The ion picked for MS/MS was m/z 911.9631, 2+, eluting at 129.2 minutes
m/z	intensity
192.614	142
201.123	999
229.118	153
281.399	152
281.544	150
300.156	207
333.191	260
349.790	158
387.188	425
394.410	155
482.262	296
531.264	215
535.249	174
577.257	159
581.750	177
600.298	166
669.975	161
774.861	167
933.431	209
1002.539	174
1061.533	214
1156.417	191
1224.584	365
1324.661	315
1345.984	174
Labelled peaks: 333.191 [y2], 577.257 [y4], 933.431 [y7], 1061.533 [y8], 531.264 [y8^2], 1224.584 [y9], 201.123 [b2], 387.188 [b4], 482.262 [b5-H2O], 229.118 [int. DL], 300.156 [int. ADL], 535.249 [int. YKNE]
ID: TVADLVYKNELDEWK (99%)
PTMs: none
Molecular formula: C83H127N19O27
Calculated mass: 1821.9149 Da
From protein: Hydrogenase/sulfur reductase, gamma subunit (hydG-2, Q8KD07)
Location: 150-164
Protein's organism: Chlorobaculum tepidum
Measured neutral mass: 1821.912 Da

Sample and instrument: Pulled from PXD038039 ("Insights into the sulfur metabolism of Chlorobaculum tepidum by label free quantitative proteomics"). Source organism: Chlorobaculum tepidum TLS. Recorded for this sample: material: whole cell lysate; time: 40 hours post incubation. Proteolytic enzyme: trypsin. Acquired with HCD fragmentation.